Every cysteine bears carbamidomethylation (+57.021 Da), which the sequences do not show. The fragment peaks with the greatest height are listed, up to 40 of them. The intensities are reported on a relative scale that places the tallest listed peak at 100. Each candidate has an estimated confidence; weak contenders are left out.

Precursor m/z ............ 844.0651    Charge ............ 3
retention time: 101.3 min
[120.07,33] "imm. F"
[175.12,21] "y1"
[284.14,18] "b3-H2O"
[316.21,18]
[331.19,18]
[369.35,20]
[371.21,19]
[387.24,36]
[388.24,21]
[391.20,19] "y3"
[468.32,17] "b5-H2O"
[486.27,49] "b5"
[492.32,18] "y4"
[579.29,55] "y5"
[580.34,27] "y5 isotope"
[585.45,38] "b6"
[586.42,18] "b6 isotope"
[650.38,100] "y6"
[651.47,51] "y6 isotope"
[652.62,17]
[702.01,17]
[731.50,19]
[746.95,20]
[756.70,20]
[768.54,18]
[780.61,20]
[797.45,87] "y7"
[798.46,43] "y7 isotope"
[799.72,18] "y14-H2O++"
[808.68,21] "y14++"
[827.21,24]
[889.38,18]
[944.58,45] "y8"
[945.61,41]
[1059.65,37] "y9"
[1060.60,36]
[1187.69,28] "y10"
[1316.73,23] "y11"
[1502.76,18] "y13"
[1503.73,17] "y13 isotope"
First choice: VDSLAVLGCLGEEQDFFASTSER (confident, 99%)
Modifications: only the fixed ones
Calculated mass: 2529.1693 Da
Precursor mass error: +1.6 ppm
Explained intensity: 68%
Backbone bonds with an ion: 14 of 22
Protein: RNA binding protein, putative (TGME49_203540, S8GNG2)
Taxon: Toxoplasma gondii
Observed mass: 2529.173 Da
Order not shown by the fragments: V1-A5, L7-C9, G11-E12, S21-E22

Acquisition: Material from Toxoplasma gondii was analysed. Cleaved with trypsin. Measured on Orbitrap Eclipse. Fragments were measured at unit resolution, so match them within 0.5 m/z.